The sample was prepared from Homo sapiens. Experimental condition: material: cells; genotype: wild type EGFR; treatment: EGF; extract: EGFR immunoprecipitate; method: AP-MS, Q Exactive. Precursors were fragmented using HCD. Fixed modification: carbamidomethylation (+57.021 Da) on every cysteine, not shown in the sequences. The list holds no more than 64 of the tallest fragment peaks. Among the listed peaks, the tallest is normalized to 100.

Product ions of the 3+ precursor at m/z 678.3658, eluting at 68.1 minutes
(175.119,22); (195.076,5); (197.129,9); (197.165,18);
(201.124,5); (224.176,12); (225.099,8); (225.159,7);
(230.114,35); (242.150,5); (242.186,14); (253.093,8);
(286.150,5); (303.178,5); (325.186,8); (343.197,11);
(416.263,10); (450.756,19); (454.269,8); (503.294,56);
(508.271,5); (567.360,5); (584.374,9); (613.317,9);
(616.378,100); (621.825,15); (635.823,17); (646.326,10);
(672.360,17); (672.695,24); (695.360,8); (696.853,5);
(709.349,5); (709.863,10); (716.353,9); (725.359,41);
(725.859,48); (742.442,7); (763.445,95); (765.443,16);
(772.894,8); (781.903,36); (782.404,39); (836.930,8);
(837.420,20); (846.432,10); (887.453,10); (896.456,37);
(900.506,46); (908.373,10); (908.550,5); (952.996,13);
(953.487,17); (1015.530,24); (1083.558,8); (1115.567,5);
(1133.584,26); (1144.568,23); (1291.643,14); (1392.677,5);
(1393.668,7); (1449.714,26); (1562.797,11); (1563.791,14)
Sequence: KLTQLGTFEDHFLSLQR (99%)
PTMs: none | Formula: C92H145N25O27 | Calculated mass: 2032.0742 Da | Bond coverage: 15 of 16 | From protein: Epidermal growth factor receptor (EGFR, P00533) | Protein positions: 37-53
Ions assigned: 175.119 y1, 303.178 y2, 416.263 y3, 503.294 y4, 616.378 y5, 763.445 y6, 900.506 y7, 450.756 y7++, 1015.530 y8, 508.271 y8++, 1144.568 y9, 1291.643 y10, 646.326 y10++, 696.853 y11++, 1449.714 y12, 725.359 y12++, 1562.797 y13, 781.903 y13++, 896.456 y15++, 952.996 y16++, 242.186 b2, 584.374 b5, 742.442 b7, 1133.584 b10, 635.823 b11++, 286.150 y2-NH3, 716.353 y12-H2O++, 772.894 y13-H2O++, 836.930 y14-H2O++, 837.420 y14-NH3++, 887.453 y15-H2O++, 224.176 b2-H2O, 225.159 b2-NH3, 454.269 b4-NH3, 1115.567 b10-H2O, 672.360 parent-H2O+++, 672.695 parent-NH3+++, 201.124 LS internal, 225.099 DH-CO internal, 230.114 TQ internal, 242.150 QL internal, 253.093 DH internal, 325.186 LTQ-H2O internal, 343.197 LTQ internal, 725.859 y12++ isotope, 782.404 y13++ isotope, 1563.791 y13 isotope